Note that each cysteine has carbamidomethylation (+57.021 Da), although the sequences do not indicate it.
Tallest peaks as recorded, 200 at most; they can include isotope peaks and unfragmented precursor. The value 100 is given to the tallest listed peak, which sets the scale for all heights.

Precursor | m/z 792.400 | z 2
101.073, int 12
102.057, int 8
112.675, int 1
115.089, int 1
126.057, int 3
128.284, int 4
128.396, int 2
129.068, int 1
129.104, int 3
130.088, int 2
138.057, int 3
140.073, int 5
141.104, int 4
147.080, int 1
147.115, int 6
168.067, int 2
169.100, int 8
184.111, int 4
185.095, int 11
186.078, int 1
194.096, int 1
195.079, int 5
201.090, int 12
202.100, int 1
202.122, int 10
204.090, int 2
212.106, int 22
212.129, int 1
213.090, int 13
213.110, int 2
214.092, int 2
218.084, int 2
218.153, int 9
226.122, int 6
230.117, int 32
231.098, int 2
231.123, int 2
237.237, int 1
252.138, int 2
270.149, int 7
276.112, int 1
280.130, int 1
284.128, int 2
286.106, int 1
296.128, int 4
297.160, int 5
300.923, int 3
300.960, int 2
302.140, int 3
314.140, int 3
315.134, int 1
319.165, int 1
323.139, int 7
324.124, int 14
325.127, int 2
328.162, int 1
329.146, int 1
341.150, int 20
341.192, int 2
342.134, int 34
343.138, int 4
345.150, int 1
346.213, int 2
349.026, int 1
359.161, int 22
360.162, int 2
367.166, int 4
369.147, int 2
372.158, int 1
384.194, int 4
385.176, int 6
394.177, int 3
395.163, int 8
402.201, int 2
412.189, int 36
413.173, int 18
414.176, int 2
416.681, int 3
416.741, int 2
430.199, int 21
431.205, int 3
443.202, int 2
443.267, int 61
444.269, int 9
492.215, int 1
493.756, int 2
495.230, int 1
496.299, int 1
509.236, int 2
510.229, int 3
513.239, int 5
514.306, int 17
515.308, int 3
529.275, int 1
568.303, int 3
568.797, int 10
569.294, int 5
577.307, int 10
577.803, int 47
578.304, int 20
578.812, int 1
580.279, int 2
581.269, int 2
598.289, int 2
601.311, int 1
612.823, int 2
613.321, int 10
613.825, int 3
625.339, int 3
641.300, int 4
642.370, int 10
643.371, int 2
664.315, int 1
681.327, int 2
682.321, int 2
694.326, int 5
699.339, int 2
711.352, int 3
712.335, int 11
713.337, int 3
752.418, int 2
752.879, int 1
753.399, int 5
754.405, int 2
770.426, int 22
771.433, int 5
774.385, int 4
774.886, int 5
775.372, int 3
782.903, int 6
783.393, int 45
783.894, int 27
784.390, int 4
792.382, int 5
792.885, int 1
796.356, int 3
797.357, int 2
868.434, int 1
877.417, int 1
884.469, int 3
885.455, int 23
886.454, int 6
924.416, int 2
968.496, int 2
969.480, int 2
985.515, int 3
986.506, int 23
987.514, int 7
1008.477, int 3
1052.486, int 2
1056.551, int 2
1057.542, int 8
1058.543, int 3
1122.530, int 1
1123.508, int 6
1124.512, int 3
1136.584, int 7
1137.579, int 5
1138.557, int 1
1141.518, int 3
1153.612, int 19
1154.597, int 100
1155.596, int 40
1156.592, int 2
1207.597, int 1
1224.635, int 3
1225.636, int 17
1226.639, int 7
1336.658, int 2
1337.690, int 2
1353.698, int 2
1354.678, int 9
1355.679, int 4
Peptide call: QTEAPATN[Deamidated]QQAPQAK
Estimated probability: 99%
Modifications: deamidation on N8 | Chemical formula: C65H106N20O26 | Share of listed intensity explained: 80% | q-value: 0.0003 | From protein: Cell division protein FtsZ (ftsZ, A0AAW9K2R4) | Residues: 344-358 | Neutral mass: 1582.785 Da | Order not shown by the fragments: Q1-T2
Peak assignments:
y1	147.12
y2	218.15
y3	346.21
y4	443.27
y5	514.31
y6	642.37
y7	770.43
y8	885.46
y9	986.51
y9^2	493.76
y10	1057.54
y10^2	529.28
y11	1154.60
y11^2	577.80
y12	1225.64
y12^2	613.32
y13	1354.68
b2	230.12
b3	359.16
b4	430.20
b6	598.29
b7	699.34
b11	1141.52
y1-H2O	129.10
y1-NH3	130.09
y6-NH3	625.34
y7-NH3	753.40
y8-NH3	868.43
y9-H2O	968.50
y9-NH3	969.48
y11-H2O	1136.58
y11-H2O^2	568.80
y13-H2O	1336.66
b2-H2O	212.11
b2-NH3	213.09
b3-H2O	341.15
b3-NH3	342.13
b4-H2O	412.19
b4-NH3	413.17
b5-NH3	510.23
b6-H2O	580.28
b6-NH3	581.27
b7-H2O	681.33
b8-H2O	796.36
b9-H2O	924.42
b10-H2O	1052.49
b11-H2O	1123.51
a1	101.07
a2	202.12
a4	402.20
precursor-H2O^2	783.39
int. AP-CO	141.10
int. AP	169.10
int. EA	201.09
int. PQ	226.12
int. PAT-H2O	252.14
int. PAT	270.15
int. TEA-H2O	284.13
int. QAP	297.16
int. TEA	302.14
int. N[Deamidated]QQ	372.16
int. PATN[Deamidated]	385.18
int. PATN[Deamidated]Q	513.24
int. PATN[Deamidated]QQ	641.30
immonium E	102.06
b2-H2O 13C	213.11
b2-NH3 13C	214.09
b2 13C	231.12
b3-NH3 13C	343.14
b3 13C	360.16
b4-NH3 13C	414.18
b4 13C	431.21
y4 13C	444.27
y5 13C	515.31
y11-H2O^2 13C	569.29
y11^2 13C	578.30
y12^2 13C	613.83
y6 13C	643.37
y7-NH3 13C	754.41
y7 13C	771.43
precursor-H2O^2 13C	783.89
precursor-H2O^2 13C2	784.39
b8-H2O 13C	797.36
y8 13C	886.45
y9 13C	987.51
y10 13C	1058.54
b11-H2O 13C	1124.51
y11-H2O 13C	1137.58
y11 13C	1155.60
y11 13C2	1156.59
y12 13C	1226.64
y13 13C	1355.68

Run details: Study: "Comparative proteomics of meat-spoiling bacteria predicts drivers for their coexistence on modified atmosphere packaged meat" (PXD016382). The sample: material: bacterial cells; medium: meat simulation medium; time: exponential growth phase. The enzyme used for digestion was trypsin. Fragmentation: HCD; instrument: Q Exactive HF-X.